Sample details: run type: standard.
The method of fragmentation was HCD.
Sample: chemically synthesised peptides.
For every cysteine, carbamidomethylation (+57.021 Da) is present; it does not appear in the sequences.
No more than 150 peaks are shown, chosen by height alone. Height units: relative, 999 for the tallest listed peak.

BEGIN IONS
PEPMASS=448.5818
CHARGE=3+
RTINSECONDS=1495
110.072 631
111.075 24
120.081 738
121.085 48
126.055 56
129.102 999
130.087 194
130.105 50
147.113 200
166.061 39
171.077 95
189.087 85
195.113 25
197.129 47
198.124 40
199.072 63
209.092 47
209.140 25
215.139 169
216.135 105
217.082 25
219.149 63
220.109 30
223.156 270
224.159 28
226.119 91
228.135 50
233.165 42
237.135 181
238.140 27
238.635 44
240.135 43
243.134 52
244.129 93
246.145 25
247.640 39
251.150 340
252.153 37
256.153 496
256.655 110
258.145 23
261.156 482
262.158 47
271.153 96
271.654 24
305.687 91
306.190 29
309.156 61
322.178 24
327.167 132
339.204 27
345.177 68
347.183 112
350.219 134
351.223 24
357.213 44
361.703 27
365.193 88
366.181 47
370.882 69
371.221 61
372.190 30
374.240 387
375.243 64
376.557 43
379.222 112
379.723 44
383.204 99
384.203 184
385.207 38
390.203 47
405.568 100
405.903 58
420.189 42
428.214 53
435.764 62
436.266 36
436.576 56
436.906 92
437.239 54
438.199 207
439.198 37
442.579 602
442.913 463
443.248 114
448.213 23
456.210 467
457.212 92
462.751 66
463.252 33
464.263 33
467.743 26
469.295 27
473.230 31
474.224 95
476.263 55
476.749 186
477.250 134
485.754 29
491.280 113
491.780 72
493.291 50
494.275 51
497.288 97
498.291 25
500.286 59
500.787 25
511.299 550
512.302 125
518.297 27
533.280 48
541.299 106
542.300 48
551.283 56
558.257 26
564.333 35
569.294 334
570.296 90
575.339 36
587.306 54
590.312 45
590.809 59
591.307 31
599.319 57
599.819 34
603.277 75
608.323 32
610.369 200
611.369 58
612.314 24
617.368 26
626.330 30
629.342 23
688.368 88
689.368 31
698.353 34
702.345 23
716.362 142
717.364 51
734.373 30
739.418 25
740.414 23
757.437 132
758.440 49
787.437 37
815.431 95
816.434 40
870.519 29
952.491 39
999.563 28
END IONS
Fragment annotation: 147.11 = y1, 261.16 = y2, 374.24 = y3, 511.30 = y4, 256.15 = y4^2, 610.37 = y5, 305.69 = y5^2, 757.44 = y6, 379.22 = y6^2, 870.52 = y7, 435.76 = y7^2, 999.56 = y8, 500.29 = y8^2, 564.33 = y9^2, 376.56 = y9^3, 405.57 = y10^3, 217.08 = b2, 345.18 = b3, 474.22 = b4, 587.31 = b5, 734.37 = b6, 485.75 = b8^2, 599.32 = b10^2, 129.10 = y1-H2O, 130.09 = y1-NH3, 244.13 = y2-NH3, 357.21 = y3-NH3, 493.29 = y4-H2O, 494.28 = y4-NH3, 247.64 = y4-NH3^2, 491.28 = y8-H2O^2, 199.07 = b2-H2O, 327.17 = b3-H2O, 456.21 = b4-H2O, 569.29 = b5-H2O, 716.36 = b6-H2O, 815.43 = b7-H2O, 952.49 = b8-H2O, 476.75 = b8-H2O^2, 590.31 = b10-H2O^2, 590.81 = b10-NH3^2, 189.09 = a2, 442.58 = p-H2O^3, 198.12 = int SK-H2O, 209.14 = int VH-CO, 215.14 = int EI-CO, 216.14 = int SK, 223.16 = int HI-CO, 228.14 = int IN, 237.14 = int VH, 240.14 = int KE-H2O, 243.13 = int EI, 251.15 = int HI, 258.15 = int KE, 350.22 = int VHI, 365.19 = int HIN, 372.19 = int EIF-H2O, 384.20 = int FVH, 390.20 = int EIF, 464.26 = int VHIN, 497.29 = int IFVH, 518.30 = int KEIF, 110.07 = immonium H, 120.08 = immonium F, 111.08 = immonium H iso1, 121.09 = immonium F iso1, 130.11 = y1-H2O iso1, 224.16 = int HI-CO iso1, 238.14 = int VH iso1, 252.15 = int HI iso1, 256.66 = y4^2 iso1, 262.16 = y2 iso1, 306.19 = y5^2 iso1, 351.22 = int VHI iso1, 375.24 = y3 iso1, 379.72 = y6^2 iso1, 385.21 = int FVH iso1, 405.90 = y10^3 iso1, 436.27 = y7^2 iso1, 442.91 = p-H2O^3 iso1, 443.25 = p-H2O^3 iso2, 457.21 = b4-H2O iso1, 477.25 = b8-H2O^2 iso1, 491.78 = y8-H2O^2 iso1, 498.29 = int IFVH iso1, 500.79 = y8^2 iso1, 512.30 = y4 iso1, 570.30 = b5-H2O iso1, 591.31 = b10-NH3^2 iso1, 599.82 = b10^2 iso1, 611.37 = y5 iso1, 717.36 = b6-H2O iso1, 758.44 = y6 iso1, 816.43 = b7-H2O iso1
Interpretation: ESKEIFVHINK, probability 99%
Theoretical neutral mass: 1342.7245 Da
Error: -0.7 ppm
Intensity explained: 82%
Residues the ladder does not order: none